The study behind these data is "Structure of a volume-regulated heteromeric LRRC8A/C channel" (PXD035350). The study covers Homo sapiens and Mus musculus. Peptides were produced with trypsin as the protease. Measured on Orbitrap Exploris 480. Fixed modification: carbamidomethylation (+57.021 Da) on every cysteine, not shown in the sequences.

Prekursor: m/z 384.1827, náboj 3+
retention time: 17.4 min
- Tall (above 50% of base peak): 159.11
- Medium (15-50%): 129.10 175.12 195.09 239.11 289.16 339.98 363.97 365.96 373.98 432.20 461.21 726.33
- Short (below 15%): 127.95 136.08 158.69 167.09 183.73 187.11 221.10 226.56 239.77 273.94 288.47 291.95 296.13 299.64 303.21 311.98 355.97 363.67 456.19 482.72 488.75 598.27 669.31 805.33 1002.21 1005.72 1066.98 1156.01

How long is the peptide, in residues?
It has 12 residues.

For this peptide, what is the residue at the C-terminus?
R, that is, arginine.

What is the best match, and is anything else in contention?
SVTHGAHGDGGR [firm, 99%]

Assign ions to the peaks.
159.11 (a2), 167.09 (int(HG-28)), 175.12 (y1), 187.11 (b2), 195.09 (int(HG)), 221.10 (int(TH-18)), 239.11 (int(TH)), 288.47 (y9^3), 289.16 (y3), 296.13 (int(THG)), 299.64 (y6^2), 363.67 (y8^2), 432.20 (y9^2), 461.21 (y5), 482.72 (y10^2), 598.27 (y6), 669.31 (y7), 726.33 (y8)